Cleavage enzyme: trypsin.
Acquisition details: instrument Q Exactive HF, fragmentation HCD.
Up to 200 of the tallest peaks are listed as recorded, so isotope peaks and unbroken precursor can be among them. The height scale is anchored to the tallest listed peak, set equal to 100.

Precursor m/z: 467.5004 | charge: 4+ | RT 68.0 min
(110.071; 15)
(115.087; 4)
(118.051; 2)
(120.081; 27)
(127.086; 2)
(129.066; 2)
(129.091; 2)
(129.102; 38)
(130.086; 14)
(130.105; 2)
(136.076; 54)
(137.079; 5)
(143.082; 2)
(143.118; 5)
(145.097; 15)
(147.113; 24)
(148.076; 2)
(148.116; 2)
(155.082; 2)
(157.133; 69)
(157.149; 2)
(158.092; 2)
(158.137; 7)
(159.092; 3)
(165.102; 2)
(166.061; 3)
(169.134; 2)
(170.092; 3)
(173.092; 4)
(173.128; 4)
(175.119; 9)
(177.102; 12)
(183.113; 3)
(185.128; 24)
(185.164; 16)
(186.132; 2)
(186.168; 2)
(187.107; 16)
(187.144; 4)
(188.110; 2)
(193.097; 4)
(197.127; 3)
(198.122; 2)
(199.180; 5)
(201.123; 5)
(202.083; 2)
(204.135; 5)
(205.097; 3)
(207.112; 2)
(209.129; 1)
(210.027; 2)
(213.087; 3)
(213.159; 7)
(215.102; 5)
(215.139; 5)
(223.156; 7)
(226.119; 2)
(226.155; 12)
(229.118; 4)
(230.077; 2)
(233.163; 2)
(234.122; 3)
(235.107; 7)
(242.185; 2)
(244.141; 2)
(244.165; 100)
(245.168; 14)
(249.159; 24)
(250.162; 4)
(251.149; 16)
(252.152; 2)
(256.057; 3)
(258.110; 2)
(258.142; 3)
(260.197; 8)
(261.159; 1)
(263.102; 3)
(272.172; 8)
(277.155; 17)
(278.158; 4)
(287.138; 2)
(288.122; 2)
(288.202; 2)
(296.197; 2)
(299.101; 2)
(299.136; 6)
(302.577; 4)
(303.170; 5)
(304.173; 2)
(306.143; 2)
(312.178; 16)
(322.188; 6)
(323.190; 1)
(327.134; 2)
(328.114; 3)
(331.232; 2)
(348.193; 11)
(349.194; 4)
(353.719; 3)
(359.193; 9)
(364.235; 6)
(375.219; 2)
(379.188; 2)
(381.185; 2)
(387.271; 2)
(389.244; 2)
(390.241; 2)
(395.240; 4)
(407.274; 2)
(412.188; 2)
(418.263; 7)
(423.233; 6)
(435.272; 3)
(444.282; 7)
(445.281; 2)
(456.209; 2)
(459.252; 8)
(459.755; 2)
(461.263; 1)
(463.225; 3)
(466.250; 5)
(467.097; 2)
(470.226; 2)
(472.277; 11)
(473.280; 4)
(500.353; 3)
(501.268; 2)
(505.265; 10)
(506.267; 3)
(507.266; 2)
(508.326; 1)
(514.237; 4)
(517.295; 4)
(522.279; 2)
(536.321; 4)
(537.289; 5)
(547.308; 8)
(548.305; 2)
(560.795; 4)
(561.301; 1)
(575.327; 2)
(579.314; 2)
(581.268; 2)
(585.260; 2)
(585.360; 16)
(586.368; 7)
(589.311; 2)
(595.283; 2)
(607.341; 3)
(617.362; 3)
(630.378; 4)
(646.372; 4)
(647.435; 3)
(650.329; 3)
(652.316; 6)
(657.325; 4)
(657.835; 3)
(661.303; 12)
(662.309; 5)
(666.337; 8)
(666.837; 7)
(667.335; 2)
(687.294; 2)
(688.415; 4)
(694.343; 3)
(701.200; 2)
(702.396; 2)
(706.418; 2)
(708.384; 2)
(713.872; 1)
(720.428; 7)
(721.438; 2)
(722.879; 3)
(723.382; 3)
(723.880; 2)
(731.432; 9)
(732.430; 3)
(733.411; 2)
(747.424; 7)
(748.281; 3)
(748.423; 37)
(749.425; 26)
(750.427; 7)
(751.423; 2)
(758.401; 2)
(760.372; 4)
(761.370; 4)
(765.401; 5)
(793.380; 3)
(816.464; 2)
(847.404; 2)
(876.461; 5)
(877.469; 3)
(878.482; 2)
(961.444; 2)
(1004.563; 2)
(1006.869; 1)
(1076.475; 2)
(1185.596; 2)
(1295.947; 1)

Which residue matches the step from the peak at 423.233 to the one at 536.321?
Gap of 113.088 observed, consistent with residue mass 113.084 for leucine or isoleucine (L/I).

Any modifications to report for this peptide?
Nope.

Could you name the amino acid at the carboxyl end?
K, lysine.

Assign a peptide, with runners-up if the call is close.
1. TALHLPDDKETVESAIK [0.99]

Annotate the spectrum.
110.071 Imm-H, 129.102 y(1)-18, 130.086 y(1)-17, 130.105 y(1)-18 isotope, 145.097 a(2), 147.113 y(1), 148.116 y(1) isotope, 155.082 b(2)-18, 173.092 b(2), 201.123 y(4)-17(2+), 242.185 y(2)-18, 260.197 y(2), 331.232 y(3), 395.240 a(4), 418.263 y(4), 423.233 b(4), 508.326 a(5), 536.321 b(5), 547.308 y(5), 589.311 y(16)(3+), 646.372 y(6), 657.325 y(12)-18(2+), 666.337 y(12)(2+), 666.837 y(12)(2+) isotope, 667.335 y(12)(2+) 2nd isotope, 713.872 y(13)-18(2+), 722.879 y(13)(2+), 723.382 y(13)(2+) isotope, 723.880 y(13)(2+) 2nd isotope, 747.424 y(7), 760.372 b(14)-17(2+), 876.461 y(8), 877.469 y(8) isotope, 1004.563 y(9)
Likely interfering peptide: ALYIIDPK, charge 2, m/z 466.78; its peaks: 185.128 b(2), 244.165 y(2), 348.193 b(3), 359.193 y(3), 472.277 y(4), 585.360 y(5), 748.423 y(6)